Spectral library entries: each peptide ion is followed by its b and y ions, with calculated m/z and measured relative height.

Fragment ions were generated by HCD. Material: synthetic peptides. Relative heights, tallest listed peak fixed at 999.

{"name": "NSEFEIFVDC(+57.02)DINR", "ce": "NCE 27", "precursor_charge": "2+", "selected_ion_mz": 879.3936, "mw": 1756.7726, "peaks": [[175.119, 40, "y1"], [202.082, 210, "b2"], [289.162, 60, "y2"], [331.125, 270, "b3"], [402.246, 70, "y3"], [478.193, 100, "b4"], [517.273, 40, "y4"], [607.236, 180, "b5"], [677.304, 180, "y5"], [720.320, 90, "b6"], [792.331, 400, "y6"], [867.388, 50, "b7"], [891.399, 400, "y7"], [966.457, 20, "b8"], [1038.467, 999, "y8"], [1151.551, 420, "y9"], [1280.594, 290, "y10"], [1427.662, 240, "y11"], [1556.705, 40, "y12"]]}

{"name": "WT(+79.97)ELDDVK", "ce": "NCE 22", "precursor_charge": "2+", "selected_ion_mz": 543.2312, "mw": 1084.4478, "peaks": [[147.113, 200, "y1"], [246.181, 999, "y2"], [361.208, 120, "y3"], [368.101, 180, "b2"], [476.235, 170, "y4"], [497.143, 40, "b3"], [589.319, 220, "y5"], [610.227, 70, "b4"], [718.362, 430, "y6"], [840.281, 340, "b6"], [899.376, 280, "y7"], [939.350, 20, "b7"]]}

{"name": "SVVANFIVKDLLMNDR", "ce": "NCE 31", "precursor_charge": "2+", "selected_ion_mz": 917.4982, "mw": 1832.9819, "peaks": [[175.119, 266, "y1"], [187.108, 400, "b2"], [286.176, 400, "b3"], [357.213, 67, "b4"], [535.229, 266, "y4"], [618.325, 200, "b6"], [648.313, 133, "y5"], [682.374, 200, "y11^2"], [739.395, 333, "y12^2"], [761.397, 333, "y6"], [774.914, 533, "y13^2"], [824.448, 599, "y14^2"], [876.424, 466, "y7"], [1004.519, 666, "y8"], [1103.588, 999, "y9"], [1216.672, 599, "y10"], [1363.740, 333, "y11"], [1477.783, 266, "y12"], [1548.820, 133, "y13"]]}

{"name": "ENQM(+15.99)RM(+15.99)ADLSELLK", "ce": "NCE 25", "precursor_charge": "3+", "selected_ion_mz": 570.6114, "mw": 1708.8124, "peaks": [[147.113, 240, "y1"], [244.093, 140, "b2"], [260.197, 150, "y2"], [351.723, 40, "y6^2"], [373.281, 90, "y3"], [409.237, 30, "y7^2"], [411.665, 40, "b6^2"], [447.184, 40, "b7^2"], [502.324, 160, "y4"], [504.697, 120, "b8^2"], [589.356, 999, "y5"], [596.324, 929, "y10^2"], [669.277, 30, "b11^2"], [669.841, 709, "y11^2"], [702.440, 879, "y6"], [733.871, 639, "y12^2"], [790.892, 140, "y13^2"], [817.467, 929, "y7"], [888.504, 360, "y8"], [1035.539, 90, "y9"]]}